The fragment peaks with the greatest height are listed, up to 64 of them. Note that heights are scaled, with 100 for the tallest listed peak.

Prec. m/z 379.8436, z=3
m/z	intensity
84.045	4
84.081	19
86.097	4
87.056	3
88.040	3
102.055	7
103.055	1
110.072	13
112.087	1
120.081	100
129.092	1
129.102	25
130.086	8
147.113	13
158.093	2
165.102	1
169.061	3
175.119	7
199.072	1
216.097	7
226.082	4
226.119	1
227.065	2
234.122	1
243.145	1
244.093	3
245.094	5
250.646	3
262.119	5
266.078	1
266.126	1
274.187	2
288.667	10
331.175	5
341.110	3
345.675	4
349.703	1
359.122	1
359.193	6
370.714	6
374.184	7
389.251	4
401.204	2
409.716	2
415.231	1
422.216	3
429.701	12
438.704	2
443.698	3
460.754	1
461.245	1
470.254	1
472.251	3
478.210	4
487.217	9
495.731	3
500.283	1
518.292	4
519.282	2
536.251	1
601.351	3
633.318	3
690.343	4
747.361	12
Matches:
- FNEGGDENKK (secure, 99%)
Modifications: none; Precursor error: -0.7 ppm; Share of listed intensity explained: 74%; From protein: ATP synthase subunit alpha (100118763, A0A7M6UW39)
Fragment assignments: {"120.081": "Imm-F", "129.102": "y(1)-H2O", "84.081": "Imm-K-NH3", "147.113": "y(1)", "429.701": "y(8)-H2O++", "747.361": "y(7)", "487.217": "y(9)-NH3++", "130.086": "y(1)-NH3", "216.097": "int NE-CO", "374.184": "y(7)++", "102.055": "Imm-E", "262.119": "b(2)", "245.094": "b(2)-NH3", "345.675": "y(6)++", "84.045": "Imm-E-H2O", "226.082": "int NE-H2O", "690.343": "y(6)", "518.292": "y(4)", "389.251": "y(3)", "341.110": "int DEN-H2O", "88.040": "Imm-D", "244.093": "int NE", "250.646": "y(4)-H2O++", "495.731": "y(9)++", "633.318": "y(5)", "87.056": "Imm-N", "438.704": "y(8)++", "243.145": "int NK", "500.283": "y(4)-H2O", "359.122": "int DEN", "234.122": "a(2)"}

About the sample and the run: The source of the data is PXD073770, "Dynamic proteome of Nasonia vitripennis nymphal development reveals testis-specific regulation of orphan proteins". The sample under study is from Nasonia vitripennis. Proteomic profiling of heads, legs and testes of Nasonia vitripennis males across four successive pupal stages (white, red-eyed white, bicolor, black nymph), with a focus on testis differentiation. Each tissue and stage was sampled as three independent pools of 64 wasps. Proteins were proteolysed with trypsin. What were the spectra measured on? Q Exactive HF.